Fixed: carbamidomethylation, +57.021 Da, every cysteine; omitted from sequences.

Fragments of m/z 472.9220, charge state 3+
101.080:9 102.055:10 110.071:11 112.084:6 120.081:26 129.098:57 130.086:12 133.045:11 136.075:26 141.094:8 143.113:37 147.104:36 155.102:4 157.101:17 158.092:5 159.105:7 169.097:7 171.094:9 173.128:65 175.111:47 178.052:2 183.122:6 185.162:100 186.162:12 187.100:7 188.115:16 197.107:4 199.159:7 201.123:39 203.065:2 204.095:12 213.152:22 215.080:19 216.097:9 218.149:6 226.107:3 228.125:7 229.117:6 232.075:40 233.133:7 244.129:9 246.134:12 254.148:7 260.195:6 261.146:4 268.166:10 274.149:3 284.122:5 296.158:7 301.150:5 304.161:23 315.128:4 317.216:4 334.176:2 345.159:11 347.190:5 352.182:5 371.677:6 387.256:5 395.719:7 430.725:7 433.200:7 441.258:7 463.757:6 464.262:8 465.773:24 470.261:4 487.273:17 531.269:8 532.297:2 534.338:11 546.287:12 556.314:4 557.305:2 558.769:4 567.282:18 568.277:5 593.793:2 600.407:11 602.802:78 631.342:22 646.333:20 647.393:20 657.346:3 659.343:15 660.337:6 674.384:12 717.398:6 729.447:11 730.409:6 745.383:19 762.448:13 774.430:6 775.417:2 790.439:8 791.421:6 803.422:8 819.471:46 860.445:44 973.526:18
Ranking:
  VIACIGEKLEER (0.99)
Monoisotopic mass: 1415.7443 Da | Mass error: -0.1 ppm | Matched intensity: 28% | Cleavages seen: 10 of 11 | Stretches of unproven order: E11-R12
Fragment ions:
ion	m/z
a2	185.162
y10^2	602.802
y7	860.445
y2	304.161
y9^2	567.282
y8	973.526
y8^2	487.273
y11^2	659.343
y5	674.384
y4	546.287
IAC internal	345.159
imm E	102.055
y6	803.422
y7^2	430.725
y3	433.200
y1-NH3	158.092
y9-NH3^2	558.769
y10-H2O^2	593.793
b5	557.305

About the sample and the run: Sample source (organism): Musa AAB Group. Cleavage enzyme: trypsin. The mass spectrometer used for acquisition was Q Exactive.